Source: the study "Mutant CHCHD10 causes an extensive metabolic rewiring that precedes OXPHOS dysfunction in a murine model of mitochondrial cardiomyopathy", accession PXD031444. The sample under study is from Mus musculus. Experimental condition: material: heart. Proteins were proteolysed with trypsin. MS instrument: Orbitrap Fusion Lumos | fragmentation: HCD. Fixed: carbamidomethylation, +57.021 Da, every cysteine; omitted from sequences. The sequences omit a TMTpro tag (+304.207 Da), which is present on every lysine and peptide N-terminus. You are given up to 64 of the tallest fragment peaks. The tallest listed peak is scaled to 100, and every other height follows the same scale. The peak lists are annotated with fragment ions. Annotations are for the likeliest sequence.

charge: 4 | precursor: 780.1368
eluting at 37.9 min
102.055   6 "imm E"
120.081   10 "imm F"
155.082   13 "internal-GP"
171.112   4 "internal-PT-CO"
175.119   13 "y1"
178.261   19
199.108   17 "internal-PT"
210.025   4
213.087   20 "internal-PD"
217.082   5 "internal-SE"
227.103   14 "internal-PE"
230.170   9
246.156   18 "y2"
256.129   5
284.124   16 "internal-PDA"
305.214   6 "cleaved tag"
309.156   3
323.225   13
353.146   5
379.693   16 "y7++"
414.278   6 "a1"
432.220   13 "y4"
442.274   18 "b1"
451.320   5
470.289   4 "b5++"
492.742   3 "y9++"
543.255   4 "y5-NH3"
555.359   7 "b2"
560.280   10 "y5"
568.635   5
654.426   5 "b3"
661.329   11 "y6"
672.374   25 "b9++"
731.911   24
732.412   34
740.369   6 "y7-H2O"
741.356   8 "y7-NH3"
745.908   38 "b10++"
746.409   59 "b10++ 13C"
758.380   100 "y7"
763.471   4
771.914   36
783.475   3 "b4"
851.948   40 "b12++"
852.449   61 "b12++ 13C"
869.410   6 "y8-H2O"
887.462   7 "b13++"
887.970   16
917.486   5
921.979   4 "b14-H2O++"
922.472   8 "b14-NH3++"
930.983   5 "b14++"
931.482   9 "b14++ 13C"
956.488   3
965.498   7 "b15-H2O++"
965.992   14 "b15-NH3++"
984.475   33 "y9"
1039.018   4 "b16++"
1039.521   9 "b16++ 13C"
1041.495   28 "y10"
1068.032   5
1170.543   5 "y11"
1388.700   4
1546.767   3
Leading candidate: HIVERPYSGFPDASSEGPEPTQGEAR
Confidence: secure
PTMs: only the fixed ones
Elemental formula: C129[13C]7H206N36[15N]2O46
Calculated monoisotopic mass: 3116.5124 Da
Intensity explained: 78%
Bonds covered: 19 of 25
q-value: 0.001
Species: Mus musculus
Precursor neutral mass: 3116.518 Da